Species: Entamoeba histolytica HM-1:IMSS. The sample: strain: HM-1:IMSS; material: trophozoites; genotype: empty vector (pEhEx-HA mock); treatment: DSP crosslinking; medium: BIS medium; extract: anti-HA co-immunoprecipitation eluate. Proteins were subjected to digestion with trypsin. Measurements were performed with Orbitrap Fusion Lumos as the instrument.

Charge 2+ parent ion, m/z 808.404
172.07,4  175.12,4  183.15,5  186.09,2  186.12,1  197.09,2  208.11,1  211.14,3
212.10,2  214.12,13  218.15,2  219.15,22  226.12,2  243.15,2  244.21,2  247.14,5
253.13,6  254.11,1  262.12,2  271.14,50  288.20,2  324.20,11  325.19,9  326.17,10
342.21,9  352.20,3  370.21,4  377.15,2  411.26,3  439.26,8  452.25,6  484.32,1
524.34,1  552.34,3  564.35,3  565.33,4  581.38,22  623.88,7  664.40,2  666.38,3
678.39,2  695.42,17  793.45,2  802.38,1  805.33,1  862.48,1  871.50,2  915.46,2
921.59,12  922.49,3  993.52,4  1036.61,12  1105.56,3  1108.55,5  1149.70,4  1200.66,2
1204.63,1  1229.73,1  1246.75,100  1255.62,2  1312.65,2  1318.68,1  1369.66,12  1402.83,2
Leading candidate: FVGGFDAEEVISFAK (99%)
Elemental formula: C76H110N16O23
Calculated mass: 1614.7930 Da
Intensity explained: 16%
Protein match: Thioredoxin, putative (EHI_021560, C4M067)
Measured neutral mass: 1614.793 Da
Residues the ladder does not order: F1-V2, S12-F13, A14-K15
Peak annotations: 218.15: y(2), 219.15: a(2), 247.14: b(2), 452.25: y(4), 565.33: y(5), 664.40: y(6), 793.45: y(7), 922.49: y(8), 993.52: y(9), 1108.55: y(10), 1255.62: y(11), 1312.65: y(12), 1369.66: y(13)
Apparently also in the isolation window: VNGVPLDLINPPVLR (2+), giving 175.12: y(1), 214.12: b(2), 271.14: b(3), 288.20: y(2), 370.21: b(4), 484.32: y(4), 581.38: y(5), 695.42: y(6), 921.59: y(8), 1036.61: y(9), 1149.70: y(10), 1246.75: y(11), 1402.83: y(13)